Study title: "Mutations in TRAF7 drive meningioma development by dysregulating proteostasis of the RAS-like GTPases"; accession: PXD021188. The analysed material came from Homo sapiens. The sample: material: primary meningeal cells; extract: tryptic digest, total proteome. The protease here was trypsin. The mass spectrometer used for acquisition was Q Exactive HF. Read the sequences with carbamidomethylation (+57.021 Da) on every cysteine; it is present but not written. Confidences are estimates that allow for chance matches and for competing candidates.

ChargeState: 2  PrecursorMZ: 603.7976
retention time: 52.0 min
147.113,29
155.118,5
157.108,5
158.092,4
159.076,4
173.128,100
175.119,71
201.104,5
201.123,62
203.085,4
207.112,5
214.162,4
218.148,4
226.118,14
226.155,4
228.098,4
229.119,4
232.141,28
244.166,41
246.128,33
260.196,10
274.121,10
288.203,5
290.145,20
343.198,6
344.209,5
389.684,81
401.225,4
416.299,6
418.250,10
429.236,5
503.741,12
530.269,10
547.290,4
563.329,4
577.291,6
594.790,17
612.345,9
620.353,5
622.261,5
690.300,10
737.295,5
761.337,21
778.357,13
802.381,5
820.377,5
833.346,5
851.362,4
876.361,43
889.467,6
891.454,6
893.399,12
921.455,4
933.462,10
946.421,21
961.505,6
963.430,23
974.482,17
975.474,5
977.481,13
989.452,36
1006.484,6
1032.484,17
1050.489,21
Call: SLLDACESRR
Confidence in the match: almost certain
Chemical formula: C47H83N17O18S
Share of listed intensity explained: 56%
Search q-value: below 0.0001
Protein's organism: Homo sapiens
Assignments:
147.113,29 [none]
155.118,5 [none]
157.108,5 [y1-18]
158.092,4 [y1-17]
159.076,4 [none]
173.128,100 [a2]
175.119,71 [y1]
201.104,5 [none]
201.123,62 [b2]
203.085,4 [none]
207.112,5 [none]
214.162,4 [none]
218.148,4 [none]
226.118,14 [none]
226.155,4 [none]
228.098,4 [none]
229.119,4 [internal LD]
232.141,28 [none]
244.166,41 [none]
246.128,33 [none]
260.196,10 [none]
274.121,10 [none]
288.203,5 [none]
290.145,20 [none]
343.198,6 [none]
344.209,5 [none]
389.684,81 [y6(2+)]
401.225,4 [y3-17]
416.299,6 [none]
418.250,10 [y3]
429.236,5 [b4]
503.741,12 [y8(2+)]
530.269,10 [y4-17]
547.290,4 [y4]
563.329,4 [none]
577.291,6 [none]
594.790,17 [precursor-18(2+)]
612.345,9 [none]
620.353,5 [none]
622.261,5 [none]
690.300,10 [y5-17]
737.295,5 [none]
761.337,21 [y6-17]
778.357,13 [y6]
802.381,5 [none]
820.377,5 [none]
833.346,5 [none]
851.362,4 [none]
876.361,43 [b8]
889.467,6 [none]
891.454,6 [none]
893.399,12 [y7]
921.455,4 [none]
933.462,10 [none]
946.421,21 [none]
961.505,6 [none]
963.430,23 [none]
974.482,17 [none]
975.474,5 [none]
977.481,13 [none]
989.452,36 [y8-17]
1006.484,6 [y8]
1032.484,17 [b9]
1050.489,21 [none]